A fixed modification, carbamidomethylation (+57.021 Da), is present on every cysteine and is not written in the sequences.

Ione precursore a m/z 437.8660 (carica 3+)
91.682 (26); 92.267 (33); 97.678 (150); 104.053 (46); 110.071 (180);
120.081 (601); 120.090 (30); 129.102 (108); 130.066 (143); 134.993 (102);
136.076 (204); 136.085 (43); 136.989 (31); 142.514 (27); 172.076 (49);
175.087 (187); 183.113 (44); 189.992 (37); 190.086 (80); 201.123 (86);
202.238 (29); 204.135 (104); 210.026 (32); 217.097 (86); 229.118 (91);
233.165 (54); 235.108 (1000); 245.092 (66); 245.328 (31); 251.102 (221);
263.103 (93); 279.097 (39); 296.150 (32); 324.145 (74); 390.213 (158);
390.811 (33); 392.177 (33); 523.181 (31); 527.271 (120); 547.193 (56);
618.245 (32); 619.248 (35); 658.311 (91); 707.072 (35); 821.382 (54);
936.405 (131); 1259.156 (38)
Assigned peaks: 204.135: y2 +GK | 390.213: y3 +W | 527.271: y4 +H | 658.311: y5 +M | 821.382: y6 +Y | 936.405: y7 +D | 263.103: b2 +DF | 129.102: y1-H2O | 245.092: b2-H2O | 235.108: a2 | 201.123: int ID-CO | 229.118: int ID | 251.102: int DY-CO | 279.097: int DY | 296.150: int HW-CO | 324.145: int HW | 104.053: imm M | 110.071: imm H | 120.081: imm F | 136.076: imm Y
Peptide: DFIDYMHWGK
Estimated confidence: 0.99
Modified residues: none | Elemental formula: C62H82N14O16S | Calculated mass: 1310.5754 Da | Mass error: +0.6 ppm | Bond coverage: 7 of 9 | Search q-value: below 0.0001 | Source protein: Enoyl-CoA hydratase/isomerase domain-containing protein (LtaPh_3633800, A0A640KUU3) | Position in protein: 87-96 | Protein's organism: Leishmania tarentolae | Observed mass: 1310.576 Da | Residues whose order the peaks leave open: D1-F2, G9-K10

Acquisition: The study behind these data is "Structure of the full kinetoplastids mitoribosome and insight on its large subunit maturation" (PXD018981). Organisms in this study: Leishmania tarentolae and Trypanosoma cruzi cruzi. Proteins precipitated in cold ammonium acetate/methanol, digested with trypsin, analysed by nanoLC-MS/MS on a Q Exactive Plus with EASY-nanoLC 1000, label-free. The protease used was trypsin. Tandem mass spectra were obtained by HCD.